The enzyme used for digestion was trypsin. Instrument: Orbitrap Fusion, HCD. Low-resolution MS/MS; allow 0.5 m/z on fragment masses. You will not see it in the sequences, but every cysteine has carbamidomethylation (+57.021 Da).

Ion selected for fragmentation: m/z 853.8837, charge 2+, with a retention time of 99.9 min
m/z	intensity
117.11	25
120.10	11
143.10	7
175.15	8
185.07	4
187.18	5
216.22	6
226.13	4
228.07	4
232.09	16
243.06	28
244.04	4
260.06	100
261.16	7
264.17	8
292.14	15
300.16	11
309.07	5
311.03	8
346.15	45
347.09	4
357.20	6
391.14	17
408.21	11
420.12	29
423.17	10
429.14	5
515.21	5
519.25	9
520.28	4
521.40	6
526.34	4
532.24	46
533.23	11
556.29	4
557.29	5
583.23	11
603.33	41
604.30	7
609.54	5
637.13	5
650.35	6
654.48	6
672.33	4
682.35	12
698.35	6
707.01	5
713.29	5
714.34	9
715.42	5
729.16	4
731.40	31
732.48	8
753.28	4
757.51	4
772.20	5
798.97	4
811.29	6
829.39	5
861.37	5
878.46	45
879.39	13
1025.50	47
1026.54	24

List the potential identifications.
VCMQYFFQAWGNR
Certainty: confident

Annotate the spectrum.
imm. F (120.10) | y1 (175.15) | a2 (232.09) | b2-NH3 (243.06) | b2 (260.06) | y3 (346.15) | b3 (391.14) | y4-NH3 (515.21) | b4 (519.25) | y4 (532.24) | y4 iso1 (533.23) | y5 (603.33) | y5 iso1 (604.30) | b5 (682.35) | y6-NH3 (714.34) | y6-NH3 iso1 (715.42) | y6 (731.40) | y6 iso1 (732.48) | b6-H2O (811.29) | b6 (829.39) | y7-NH3 (861.37) | y7 (878.46) | y7 iso1 (879.39) | y8 (1025.50) | y8 iso1 (1026.54)

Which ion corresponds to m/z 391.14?
m/z 391.14 = b3; the first 3 residues (VCM), charge 1+.

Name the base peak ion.
The ion observed at m/z 260.06 is b2. It represents the first 2 residues (VC), charge 1+.

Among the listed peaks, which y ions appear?
y1, y3, y4, y5, y6, y7 and y8.